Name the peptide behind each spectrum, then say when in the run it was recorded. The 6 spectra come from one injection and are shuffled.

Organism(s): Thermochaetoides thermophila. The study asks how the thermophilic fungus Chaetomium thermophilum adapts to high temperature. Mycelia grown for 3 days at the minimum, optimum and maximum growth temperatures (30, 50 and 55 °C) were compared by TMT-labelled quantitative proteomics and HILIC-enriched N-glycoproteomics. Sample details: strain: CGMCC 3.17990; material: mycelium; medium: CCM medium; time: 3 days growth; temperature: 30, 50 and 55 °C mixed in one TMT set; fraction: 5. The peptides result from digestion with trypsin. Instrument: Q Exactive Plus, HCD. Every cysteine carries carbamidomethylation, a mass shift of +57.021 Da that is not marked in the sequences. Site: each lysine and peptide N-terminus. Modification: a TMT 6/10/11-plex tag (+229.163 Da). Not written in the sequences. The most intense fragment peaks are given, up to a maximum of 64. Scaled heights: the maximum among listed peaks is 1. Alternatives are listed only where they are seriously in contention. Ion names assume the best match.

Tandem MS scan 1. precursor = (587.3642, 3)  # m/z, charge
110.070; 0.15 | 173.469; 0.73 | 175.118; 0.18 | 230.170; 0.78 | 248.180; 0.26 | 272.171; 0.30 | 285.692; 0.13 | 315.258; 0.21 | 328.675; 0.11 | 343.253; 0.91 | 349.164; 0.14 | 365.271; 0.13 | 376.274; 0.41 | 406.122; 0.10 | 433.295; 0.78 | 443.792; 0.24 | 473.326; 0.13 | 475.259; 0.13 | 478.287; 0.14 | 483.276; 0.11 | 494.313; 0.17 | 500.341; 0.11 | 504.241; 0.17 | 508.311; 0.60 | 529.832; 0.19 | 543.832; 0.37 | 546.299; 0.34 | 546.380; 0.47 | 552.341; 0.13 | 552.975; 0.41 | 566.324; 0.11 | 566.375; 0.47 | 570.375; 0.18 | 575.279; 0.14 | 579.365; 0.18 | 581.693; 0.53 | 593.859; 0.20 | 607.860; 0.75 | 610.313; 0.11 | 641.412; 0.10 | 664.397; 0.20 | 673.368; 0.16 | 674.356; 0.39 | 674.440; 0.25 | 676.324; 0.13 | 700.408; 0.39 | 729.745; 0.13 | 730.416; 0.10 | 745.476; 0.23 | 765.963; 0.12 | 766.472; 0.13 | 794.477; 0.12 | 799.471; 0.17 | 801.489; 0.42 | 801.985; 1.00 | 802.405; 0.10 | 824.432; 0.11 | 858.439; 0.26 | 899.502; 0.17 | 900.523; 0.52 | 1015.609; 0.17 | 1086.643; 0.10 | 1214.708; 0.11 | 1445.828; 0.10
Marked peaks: 376.274 = y1, 433.295 = y2, 546.380 = y3, 674.440 = y4, 745.476 = y5, 443.792 = b4^2, 1015.609 = b5, 508.311 = b5^2, 1086.643 = b6, 543.832 = b6^2, 1214.708 = b7, 607.860 = b7^2, 664.397 = b8^2, 581.693 = prec-17^3, 230.170 = intact tag
Proposed peptides:
1) KGLEEAQIGK (very strong)
Eluted at 15.6 min

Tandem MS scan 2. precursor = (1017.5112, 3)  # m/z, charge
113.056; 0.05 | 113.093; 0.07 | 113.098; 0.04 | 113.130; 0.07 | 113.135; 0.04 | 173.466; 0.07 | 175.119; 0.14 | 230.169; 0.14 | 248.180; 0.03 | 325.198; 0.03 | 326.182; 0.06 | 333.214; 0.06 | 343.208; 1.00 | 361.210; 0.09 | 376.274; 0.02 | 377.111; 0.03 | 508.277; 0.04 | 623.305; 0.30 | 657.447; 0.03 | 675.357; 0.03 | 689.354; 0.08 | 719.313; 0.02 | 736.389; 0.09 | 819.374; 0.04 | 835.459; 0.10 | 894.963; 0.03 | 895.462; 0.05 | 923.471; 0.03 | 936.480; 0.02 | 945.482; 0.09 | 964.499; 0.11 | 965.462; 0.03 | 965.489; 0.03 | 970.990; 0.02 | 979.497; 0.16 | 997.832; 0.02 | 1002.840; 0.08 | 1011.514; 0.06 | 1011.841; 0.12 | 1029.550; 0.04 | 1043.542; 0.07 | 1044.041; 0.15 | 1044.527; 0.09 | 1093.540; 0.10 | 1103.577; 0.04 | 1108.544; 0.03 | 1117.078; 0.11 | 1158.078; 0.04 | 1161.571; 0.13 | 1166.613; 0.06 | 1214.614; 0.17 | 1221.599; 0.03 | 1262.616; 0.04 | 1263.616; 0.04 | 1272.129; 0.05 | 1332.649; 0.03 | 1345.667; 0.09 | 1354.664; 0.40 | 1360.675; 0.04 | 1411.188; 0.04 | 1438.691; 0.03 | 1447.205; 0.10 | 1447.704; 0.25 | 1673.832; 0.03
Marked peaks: 175.119 = y1, 343.208 = y3, 719.313 = y6, 1161.571 = y10, 1262.616 = y11, 1673.832 = y15, 979.497 = y17^2, 1108.544 = y19^2, 1158.078 = y20^2, 1214.614 = y21^2, 1272.129 = y22^2, 1345.667 = y23^2, 361.210 = b1, 508.277 = b2, 623.305 = b3, 736.389 = b4, 835.459 = b5, 964.499 = b6, 1093.540 = b7, 1221.599 = b8, 689.354 = b9^2, 894.963 = b13^2, 945.482 = b14^2, 1043.542 = b16^2, 1117.078 = b17^2, 1166.613 = b18^2, 1354.664 = b21^2, 325.198 = y3-18, 326.182 = y3-17, 970.990 = y17-17^2, 1263.616 = y22-17^2, 1360.675 = b9-17, 936.480 = b14-18^2, 333.214 = a1, 1011.514 = prec-18^3, 1011.841 = prec-17^3, 377.111 = TCD internal, 230.169 = intact tag, 895.462 = b13^2+i, 1044.041 = b16^2+i
Proposed peptides:
1) MFDLVEEQRPNSLTPVFVTCDPAR (very strong)
Eluted at 31.1 min

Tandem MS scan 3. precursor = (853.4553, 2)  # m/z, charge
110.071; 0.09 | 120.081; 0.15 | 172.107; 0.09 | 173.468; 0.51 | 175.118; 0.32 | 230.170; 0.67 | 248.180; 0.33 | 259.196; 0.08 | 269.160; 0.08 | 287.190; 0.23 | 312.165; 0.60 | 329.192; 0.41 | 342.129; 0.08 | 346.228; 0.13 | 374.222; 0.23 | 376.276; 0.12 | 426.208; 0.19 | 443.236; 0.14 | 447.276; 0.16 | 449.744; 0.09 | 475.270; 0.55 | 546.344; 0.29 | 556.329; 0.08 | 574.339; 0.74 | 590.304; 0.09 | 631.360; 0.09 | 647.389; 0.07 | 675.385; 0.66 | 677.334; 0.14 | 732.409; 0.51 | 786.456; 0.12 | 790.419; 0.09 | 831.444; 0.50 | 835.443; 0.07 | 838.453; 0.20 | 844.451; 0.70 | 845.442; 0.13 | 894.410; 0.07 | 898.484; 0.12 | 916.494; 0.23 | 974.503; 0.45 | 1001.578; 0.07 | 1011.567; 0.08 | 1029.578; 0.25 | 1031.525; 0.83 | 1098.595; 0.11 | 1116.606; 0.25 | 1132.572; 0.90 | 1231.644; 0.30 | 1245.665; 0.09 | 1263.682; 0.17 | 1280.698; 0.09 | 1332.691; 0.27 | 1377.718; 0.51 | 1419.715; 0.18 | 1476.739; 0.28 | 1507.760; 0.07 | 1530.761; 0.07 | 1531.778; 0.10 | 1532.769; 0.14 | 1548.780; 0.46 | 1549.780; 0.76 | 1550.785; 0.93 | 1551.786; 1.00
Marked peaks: 175.118 = y1, 329.192 = y3, 443.236 = y4, 590.304 = y5, 677.334 = y6, 790.419 = y7, 974.503 = y9, 1031.525 = y10, 1132.572 = y11, 1231.644 = y12, 1332.691 = y13, 1419.715 = y14, 287.190 = b1, 374.222 = b2, 475.270 = b3, 574.339 = b4, 675.385 = b5, 732.409 = b6, 916.494 = b8, 1029.578 = b9, 1116.606 = b10, 1263.682 = b11, 1377.718 = b12, 1531.778 = b14, 312.165 = y3-17, 426.208 = y4-17, 556.329 = b4-18, 898.484 = b8-18, 1011.567 = b9-18, 1098.595 = b10-18, 1245.665 = b11-18, 259.196 = a1, 346.228 = a2, 447.276 = a3, 546.344 = a4, 647.389 = a5, 1001.578 = a9, 844.451 = prec-18^2, 120.081 = F immonium, 230.170 = intact tag, 1532.769 = b14+i
Proposed peptides:
1) GSTVTGPSLSFNPGR (very strong)
Eluted at 20.3 min

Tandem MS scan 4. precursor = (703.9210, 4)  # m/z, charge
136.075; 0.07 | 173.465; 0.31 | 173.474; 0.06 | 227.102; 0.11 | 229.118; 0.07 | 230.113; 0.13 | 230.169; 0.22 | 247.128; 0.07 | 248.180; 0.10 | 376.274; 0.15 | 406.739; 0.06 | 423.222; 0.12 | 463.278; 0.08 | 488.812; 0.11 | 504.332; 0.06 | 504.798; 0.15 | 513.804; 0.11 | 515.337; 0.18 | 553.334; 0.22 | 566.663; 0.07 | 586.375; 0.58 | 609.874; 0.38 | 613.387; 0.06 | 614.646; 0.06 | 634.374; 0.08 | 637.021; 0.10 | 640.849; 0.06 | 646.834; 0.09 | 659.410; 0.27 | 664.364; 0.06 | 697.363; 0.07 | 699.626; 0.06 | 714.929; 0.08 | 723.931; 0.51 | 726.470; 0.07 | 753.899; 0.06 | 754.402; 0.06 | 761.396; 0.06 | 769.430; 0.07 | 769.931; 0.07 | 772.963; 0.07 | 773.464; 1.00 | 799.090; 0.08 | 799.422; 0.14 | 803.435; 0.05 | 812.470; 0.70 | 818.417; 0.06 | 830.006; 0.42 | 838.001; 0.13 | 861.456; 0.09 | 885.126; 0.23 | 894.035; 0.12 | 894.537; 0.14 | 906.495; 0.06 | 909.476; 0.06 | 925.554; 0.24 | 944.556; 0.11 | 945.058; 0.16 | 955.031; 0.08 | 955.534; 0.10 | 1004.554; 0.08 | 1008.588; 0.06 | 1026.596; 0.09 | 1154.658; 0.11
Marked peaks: 376.274 = y1, 488.812 = y4^2, 553.334 = y5^2, 609.874 = y6^2, 659.410 = y7^2, 723.931 = y8^2, 773.464 = y9^2, 830.006 = y10^2, 894.035 = y11^2, 944.556 = y12^2, 515.337 = b3, 586.375 = b4, 812.470 = b6, 925.554 = b7, 1026.596 = b8, 1154.658 = b9, 714.929 = y8-18^2, 1008.588 = b8-18, 227.102 = PE internal, 229.118 = VE internal, 230.113 = TQ internal, 230.169 = intact tag, 894.537 = y11^2+i, 945.058 = y12^2+i
Proposed peptides:
1) SVVAPEITQIVEVIEENKK (very strong)
Eluted at 35.3 min

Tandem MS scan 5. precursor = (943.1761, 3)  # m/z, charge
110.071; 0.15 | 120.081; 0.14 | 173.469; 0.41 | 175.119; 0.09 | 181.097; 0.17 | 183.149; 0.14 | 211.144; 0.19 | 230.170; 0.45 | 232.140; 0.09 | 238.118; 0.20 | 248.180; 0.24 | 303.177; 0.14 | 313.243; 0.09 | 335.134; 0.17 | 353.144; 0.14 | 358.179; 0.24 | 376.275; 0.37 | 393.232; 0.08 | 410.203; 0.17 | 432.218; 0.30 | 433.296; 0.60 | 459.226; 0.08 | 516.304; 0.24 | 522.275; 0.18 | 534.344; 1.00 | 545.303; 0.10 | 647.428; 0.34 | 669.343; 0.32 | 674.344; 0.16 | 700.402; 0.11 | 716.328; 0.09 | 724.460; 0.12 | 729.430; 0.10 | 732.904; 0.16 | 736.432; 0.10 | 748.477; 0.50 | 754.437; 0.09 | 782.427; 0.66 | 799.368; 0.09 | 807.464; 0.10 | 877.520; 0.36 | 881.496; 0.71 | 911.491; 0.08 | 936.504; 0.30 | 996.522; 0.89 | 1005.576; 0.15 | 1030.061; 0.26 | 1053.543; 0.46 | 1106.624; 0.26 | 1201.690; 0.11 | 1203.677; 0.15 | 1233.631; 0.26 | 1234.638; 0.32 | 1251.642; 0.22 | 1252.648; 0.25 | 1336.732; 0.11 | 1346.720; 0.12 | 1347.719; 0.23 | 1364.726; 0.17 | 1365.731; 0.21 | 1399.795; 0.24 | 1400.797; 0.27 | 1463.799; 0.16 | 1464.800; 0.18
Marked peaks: 376.275 = y1, 433.296 = y2, 534.344 = y3, 647.428 = y4, 748.477 = y5, 877.520 = y6, 1005.576 = y7, 1106.624 = y8, 1463.799 = y11, 393.232 = b1, 522.275 = b2, 669.343 = b3, 782.427 = b4, 881.496 = b5, 996.522 = b6, 1053.543 = b7, 1251.642 = b9, 1364.726 = b10, 545.303 = y8-17^2, 1399.795 = y11-64, 1233.631 = b9-18, 1346.720 = b10-18, 754.437 = a4, 1336.732 = a10, 183.149 = IP-28 internal, 211.144 = IP internal, 358.179 = PLM(+15.99) internal, 459.226 = PLM(+15.99)T internal, 716.328 = PLM(+15.99)TQE internal, 120.081 = F immonium, 230.170 = intact tag, 1234.638 = b9-18+i, 1252.648 = b9+i, 1365.731 = b10+i, 1400.797 = y11-64+i, 1464.800 = y11+i
Proposed peptides:
1) YEFLVDGPTIPLM(+15.99)TQETITGK (very strong)
Eluted at 32.8 min

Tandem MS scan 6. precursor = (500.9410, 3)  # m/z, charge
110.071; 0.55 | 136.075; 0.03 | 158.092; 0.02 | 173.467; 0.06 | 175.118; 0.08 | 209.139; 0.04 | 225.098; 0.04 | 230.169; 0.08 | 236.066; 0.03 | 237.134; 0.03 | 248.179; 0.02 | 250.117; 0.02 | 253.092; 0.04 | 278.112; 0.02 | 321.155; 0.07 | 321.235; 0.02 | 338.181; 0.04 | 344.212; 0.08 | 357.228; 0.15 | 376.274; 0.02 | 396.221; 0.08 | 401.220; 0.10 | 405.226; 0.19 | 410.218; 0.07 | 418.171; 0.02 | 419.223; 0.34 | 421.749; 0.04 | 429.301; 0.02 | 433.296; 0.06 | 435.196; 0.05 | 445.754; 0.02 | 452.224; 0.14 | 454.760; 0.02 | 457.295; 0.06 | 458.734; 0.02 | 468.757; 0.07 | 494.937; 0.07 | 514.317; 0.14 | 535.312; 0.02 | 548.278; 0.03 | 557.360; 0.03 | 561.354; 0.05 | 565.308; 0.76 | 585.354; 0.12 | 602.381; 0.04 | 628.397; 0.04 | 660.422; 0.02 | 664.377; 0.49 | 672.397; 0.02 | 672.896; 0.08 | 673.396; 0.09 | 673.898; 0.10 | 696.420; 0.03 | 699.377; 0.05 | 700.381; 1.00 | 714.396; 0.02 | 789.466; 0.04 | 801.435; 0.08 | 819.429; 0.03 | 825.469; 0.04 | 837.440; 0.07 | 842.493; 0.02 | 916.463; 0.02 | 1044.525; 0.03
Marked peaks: 175.118 = y1, 338.181 = y2, 452.224 = y3, 565.308 = y4, 664.377 = y5, 801.435 = y6, 401.220 = y6^2, 916.463 = y7, 458.734 = y7^2, 1044.525 = y9, 344.212 = b1, 457.295 = b2, 514.317 = b3, 585.354 = b4, 700.381 = b5, 837.440 = b6, 419.223 = b6^2, 468.757 = b7^2, 158.092 = y1-17, 321.155 = y2-17, 435.196 = y3-17, 548.278 = y4-17, 819.429 = b6-18, 410.218 = b6-18^2, 429.301 = a2, 557.360 = a4, 494.937 = prec-18^3, 209.139 = HV-28 internal, 225.098 = DH-28 internal, 237.134 = HV internal, 250.117 = NY-28 internal, 253.092 = DH internal, 278.112 = NY internal, 110.071 = H immonium, 136.075 = Y immonium, 230.169 = intact tag
Proposed peptides:
1) NLGADHVINYR (very strong)
Eluted at 14.5 min